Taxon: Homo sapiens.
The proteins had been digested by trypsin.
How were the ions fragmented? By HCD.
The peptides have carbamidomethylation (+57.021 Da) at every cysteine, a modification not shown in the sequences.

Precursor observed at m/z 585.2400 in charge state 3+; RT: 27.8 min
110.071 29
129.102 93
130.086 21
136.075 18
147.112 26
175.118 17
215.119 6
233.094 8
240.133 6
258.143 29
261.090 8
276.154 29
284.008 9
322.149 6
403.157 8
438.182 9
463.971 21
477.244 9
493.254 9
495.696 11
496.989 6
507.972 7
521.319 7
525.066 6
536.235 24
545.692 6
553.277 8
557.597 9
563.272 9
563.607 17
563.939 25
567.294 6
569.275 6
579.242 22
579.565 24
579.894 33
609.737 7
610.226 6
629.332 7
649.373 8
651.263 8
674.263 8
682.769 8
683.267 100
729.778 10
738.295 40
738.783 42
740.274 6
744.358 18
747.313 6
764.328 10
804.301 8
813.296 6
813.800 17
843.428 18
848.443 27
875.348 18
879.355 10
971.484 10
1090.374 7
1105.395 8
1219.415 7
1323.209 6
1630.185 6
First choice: KMEPYDDHSN[+0.9840]MEEK
Probability correct: 99%
Chemical formula: C72H108N18O29S2 | Intensity explained: 64% | Protein: HAUS augmin-like complex subunit 6 (HAUS6, Q7Z4H7) | Neutral mass: 1752.698 Da
Peaks accounted for:
110.071 29 imm(H)
129.102 93 y1-H2O
130.086 21 y1-NH3
136.075 18 imm(Y)
147.112 26 y1
175.118 17 n/a
215.119 6 n/a
233.094 8 int(ME-CO)
240.133 6 n/a
258.143 29 y2-H2O
261.090 8 int(ME)
276.154 29 y2
284.008 9 n/a
322.149 6 n/a
403.157 8 n/a
438.182 9 y7++
463.971 21 n/a
477.244 9 n/a
493.254 9 n/a
495.696 11 y8++
496.989 6 n/a
507.972 7 n/a
521.319 7 n/a
525.066 6 n/a
536.235 24 y4
545.692 6 n/a
553.277 8 n/a
557.597 9 n/a
563.272 9 n/a
563.607 17 n/a
563.939 25 n/a
567.294 6 n/a
569.275 6 n/a
579.242 22 precursor-H2O+++
579.565 24 precursor-NH3+++
579.894 33 precursor-NH3+++ M+1
609.737 7 b10++
610.226 6 n/a
629.332 7 n/a
649.373 8 n/a
651.263 8 y5
674.263 8 y11-H2O++
682.769 8 n/a
683.267 100 y11++
729.778 10 n/a
738.295 40 y6
738.783 42 y12-H2O++
740.274 6 n/a
744.358 18 n/a
747.313 6 b6-NH3
764.328 10 b6
804.301 8 b13++
813.296 6 y13++
813.800 17 n/a
843.428 18 n/a
848.443 27 n/a
875.348 18 y7
879.355 10 b7
971.484 10 n/a
1090.374 7 n/a
1105.395 8 y9
1219.415 7 n/a
1323.209 6 n/a
1630.185 6 n/a